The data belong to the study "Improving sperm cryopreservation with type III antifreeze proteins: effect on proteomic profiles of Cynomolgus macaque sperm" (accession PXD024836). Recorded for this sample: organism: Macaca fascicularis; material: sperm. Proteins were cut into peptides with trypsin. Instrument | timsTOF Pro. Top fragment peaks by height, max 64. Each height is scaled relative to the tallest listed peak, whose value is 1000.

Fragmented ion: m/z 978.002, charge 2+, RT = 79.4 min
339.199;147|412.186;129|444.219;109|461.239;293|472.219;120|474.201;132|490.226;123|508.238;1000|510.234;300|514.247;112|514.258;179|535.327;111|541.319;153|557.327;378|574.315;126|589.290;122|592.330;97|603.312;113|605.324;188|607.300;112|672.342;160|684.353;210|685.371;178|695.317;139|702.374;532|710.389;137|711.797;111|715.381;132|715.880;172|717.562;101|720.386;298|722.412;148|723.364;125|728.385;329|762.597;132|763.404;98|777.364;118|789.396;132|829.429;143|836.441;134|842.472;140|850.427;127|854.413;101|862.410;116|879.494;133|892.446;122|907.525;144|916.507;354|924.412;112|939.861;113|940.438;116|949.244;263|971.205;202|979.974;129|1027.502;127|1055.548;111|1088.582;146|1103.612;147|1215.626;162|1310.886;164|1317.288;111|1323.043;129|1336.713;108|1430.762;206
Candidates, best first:
- TLLQTYPVVSMTLPQTY [highly likely]
Elemental formula: C90H143N19O27S | Calculated mass: 1954.0122 Da | Share of listed intensity explained: 33% | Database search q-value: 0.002 | Order taken from the database: T1-T5, P7-V8, S10-L13, P14-Y17
Peak annotations: {"339.199": "internal-LPQ", "461.239": "internal-TYPV", "490.226": "y4-H2O", "508.238": "y4", "557.327": "b5", "603.312": "y5-H2O", "702.374": "b6-H2O", "720.386": "b6", "916.507": "b8", "940.438": "y8", "1215.626": "b11-H2O", "1430.762": "b13-NH3"}